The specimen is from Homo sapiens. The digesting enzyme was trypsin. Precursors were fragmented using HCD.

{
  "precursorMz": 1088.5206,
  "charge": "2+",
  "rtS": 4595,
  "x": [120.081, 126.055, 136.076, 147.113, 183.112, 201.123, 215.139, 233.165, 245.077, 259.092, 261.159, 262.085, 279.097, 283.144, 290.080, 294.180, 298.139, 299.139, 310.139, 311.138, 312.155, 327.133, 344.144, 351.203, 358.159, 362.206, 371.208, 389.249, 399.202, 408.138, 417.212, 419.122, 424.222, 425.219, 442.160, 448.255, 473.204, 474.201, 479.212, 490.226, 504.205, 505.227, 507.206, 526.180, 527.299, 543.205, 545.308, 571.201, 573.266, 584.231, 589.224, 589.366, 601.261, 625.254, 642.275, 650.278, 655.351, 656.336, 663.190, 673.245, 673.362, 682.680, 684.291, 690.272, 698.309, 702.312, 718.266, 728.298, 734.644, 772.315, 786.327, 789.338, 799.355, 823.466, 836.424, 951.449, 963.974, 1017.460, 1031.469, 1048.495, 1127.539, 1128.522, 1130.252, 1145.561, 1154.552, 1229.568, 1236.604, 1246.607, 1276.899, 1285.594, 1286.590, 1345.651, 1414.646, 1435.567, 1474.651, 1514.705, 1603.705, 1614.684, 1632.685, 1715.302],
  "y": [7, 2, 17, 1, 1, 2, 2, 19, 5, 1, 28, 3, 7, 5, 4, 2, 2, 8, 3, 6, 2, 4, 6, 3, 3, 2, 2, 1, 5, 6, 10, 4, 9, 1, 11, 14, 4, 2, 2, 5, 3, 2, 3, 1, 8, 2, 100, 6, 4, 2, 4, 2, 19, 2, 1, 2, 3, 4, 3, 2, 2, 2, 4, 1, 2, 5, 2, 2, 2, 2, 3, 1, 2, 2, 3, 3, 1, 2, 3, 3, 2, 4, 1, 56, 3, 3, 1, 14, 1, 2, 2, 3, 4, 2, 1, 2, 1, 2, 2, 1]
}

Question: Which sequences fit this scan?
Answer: LFYYDEVTPPDYQPPGFK
Posterior probability: 99%

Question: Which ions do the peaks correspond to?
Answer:
imm(F): 120.081
imm(Y): 136.076
y1: 147.113
int(VT-H2O): 183.112
int(VT): 201.123
a2: 233.165
int(DE): 245.077
b2: 261.159
int(YD): 279.097
int(FY-CO): 283.144
y2: 294.180
int(YY-CO): 299.139
int(PPD): 310.139
int(FY): 311.138
int(YY): 327.133
int(DEV): 344.144
y3: 351.203
int(PPGF): 399.202
int(YDE): 408.138
b3: 424.222
int(YYD): 442.160
y4: 448.255
int(PPDY): 473.204
int(FYY): 474.201
int(PDYQ): 504.205
int(YDEV): 507.206
y5: 545.308
int(YYDE): 571.201
int(FYYD): 589.224
int(PPDYQ): 601.261
y6-NH3: 656.336
y6: 673.362
int(PPDYQP): 698.309
b5: 702.312
y7: 836.424
y8: 951.449
b8: 1031.469
y10-H2O: 1127.539
b9: 1128.522
y10: 1145.561
y11: 1246.607
b13-NH3: 1614.684

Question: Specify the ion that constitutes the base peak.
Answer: m/z 545.308 is assigned as y5, that is, the last 5 residues (PPGFK), charge 1+.